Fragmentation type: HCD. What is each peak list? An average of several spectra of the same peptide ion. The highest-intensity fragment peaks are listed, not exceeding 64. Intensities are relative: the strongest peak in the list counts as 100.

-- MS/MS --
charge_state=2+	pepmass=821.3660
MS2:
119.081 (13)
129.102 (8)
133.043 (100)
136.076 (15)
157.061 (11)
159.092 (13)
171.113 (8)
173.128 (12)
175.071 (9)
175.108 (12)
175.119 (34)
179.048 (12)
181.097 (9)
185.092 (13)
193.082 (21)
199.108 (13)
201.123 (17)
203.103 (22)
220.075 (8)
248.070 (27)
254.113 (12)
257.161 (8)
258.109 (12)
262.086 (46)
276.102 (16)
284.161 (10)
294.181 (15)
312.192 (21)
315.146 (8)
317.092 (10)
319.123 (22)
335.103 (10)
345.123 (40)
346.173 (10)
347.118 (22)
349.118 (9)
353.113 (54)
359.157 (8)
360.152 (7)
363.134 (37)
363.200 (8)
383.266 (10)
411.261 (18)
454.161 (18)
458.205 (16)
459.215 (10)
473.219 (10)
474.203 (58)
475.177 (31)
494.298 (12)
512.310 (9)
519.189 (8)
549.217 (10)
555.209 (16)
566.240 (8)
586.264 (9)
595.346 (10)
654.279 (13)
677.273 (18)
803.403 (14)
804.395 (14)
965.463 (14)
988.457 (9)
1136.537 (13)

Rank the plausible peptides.
TTC(+57.02)WQPTIVTTC(+57.02)SS
Certainty: 0.99
Could also be: n/a

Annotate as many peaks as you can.
immonium C(cam) at 133.043; immonium W at 159.092; y2-18 at 175.071; a2 at 175.108; b2-18 at 185.092; y2 at 193.082; b2 at 203.103; internal-PTI-18 at 294.181; internal-PTI at 312.192; y3-18 at 335.103; b3-18 at 345.123; internal-TC(+57.02)S at 349.118; y3 at 353.113; b3 at 363.134; internal-PTIV at 411.261; y4 at 454.161; internal-C(+57.02)WQ at 475.177; internal-PTIVT at 512.310; b4 at 549.217; y5 at 555.209; y6 at 654.279; b5 at 677.273; y9 at 965.463; b8 at 988.457

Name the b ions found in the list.
b2, b3, b4, b5 and b8.